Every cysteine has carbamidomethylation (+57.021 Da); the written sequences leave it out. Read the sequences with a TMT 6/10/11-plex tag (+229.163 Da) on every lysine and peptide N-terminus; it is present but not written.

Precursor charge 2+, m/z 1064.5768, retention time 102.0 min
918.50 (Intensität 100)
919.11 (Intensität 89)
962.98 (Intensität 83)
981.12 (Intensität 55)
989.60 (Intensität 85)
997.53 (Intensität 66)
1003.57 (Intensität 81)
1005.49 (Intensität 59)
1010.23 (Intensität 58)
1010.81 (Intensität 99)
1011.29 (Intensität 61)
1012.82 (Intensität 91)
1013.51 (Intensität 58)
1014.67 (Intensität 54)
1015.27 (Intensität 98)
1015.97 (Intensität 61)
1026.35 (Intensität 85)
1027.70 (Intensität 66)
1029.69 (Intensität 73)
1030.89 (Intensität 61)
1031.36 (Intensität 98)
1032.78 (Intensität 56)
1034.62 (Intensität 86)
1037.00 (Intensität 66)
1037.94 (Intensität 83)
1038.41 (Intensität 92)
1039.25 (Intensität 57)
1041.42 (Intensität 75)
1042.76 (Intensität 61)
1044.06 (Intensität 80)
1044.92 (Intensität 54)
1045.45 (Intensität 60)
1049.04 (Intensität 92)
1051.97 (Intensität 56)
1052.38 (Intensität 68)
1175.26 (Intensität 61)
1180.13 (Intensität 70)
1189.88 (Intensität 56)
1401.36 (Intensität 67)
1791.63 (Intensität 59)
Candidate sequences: unidentified

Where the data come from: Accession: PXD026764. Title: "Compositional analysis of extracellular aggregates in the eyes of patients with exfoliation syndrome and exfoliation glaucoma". The sample comes from Homo sapiens. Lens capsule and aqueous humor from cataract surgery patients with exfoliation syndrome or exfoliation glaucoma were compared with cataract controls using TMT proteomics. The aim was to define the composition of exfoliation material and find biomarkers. Capsules decellularized, lysed in SDS, S-trap trypsin digestion, TMT 11-plex labeling, pH 9 reversed-phase step elution by ACN percentage, then low-pH C18 nanoLC on Orbitrap Fusion with MS3 reporter detection. The sample: material: lens capsule; fraction: 35% acetonitrile elution step. Digestion was done with trypsin. Recorded with CID fragmentation (instrument: Orbitrap Fusion). Fragment m/z values are accurate only to about 0.5.